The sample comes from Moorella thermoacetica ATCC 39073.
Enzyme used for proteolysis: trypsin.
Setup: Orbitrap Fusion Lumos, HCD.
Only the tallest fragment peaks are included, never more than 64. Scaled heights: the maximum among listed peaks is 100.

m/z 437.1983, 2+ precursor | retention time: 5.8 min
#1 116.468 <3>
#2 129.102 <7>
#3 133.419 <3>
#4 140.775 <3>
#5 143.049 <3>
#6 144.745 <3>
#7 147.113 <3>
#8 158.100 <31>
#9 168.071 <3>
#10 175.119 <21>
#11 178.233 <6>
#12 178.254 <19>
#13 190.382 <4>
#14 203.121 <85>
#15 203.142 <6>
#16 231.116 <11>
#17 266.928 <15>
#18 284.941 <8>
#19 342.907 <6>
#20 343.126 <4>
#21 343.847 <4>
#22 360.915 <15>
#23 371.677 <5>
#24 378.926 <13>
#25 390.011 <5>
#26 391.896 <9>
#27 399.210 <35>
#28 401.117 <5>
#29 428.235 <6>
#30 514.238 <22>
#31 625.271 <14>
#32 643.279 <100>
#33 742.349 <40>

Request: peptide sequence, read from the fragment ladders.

A neutral mass of 872.382 Da follows from the precursor at m/z 437.1983 with charge 2+.

y series, read from the C-terminus, beginning at water plus a proton (19.018):
y1 175.119: +156.101 = R
y3 399.210: +224.091 = tentatively H + S, order unknown
y4 514.238: +115.028 = D
y5 643.279: +129.041 = E
y6 742.349: +99.070 = V
Remaining mass between the last y ion and MH+: 131.04 = M

The steps fix MVED[224.091]R, where a mass stands for residues that they leave open.

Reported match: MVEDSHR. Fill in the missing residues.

- SH: calculated 224.091, observed 224.091
Total: 872.381 Da calculated, 872.382 Da from the precursor.

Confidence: confident
Interpreted peaks: y_5 = 643.279; a_2 = 203.121; y_6 = 742.349; y_3 = 399.210; y_4 = 514.238; y_1 = 175.119; y_5-H2O = 625.271; b_2 = 231.116; y_6^2 = 371.677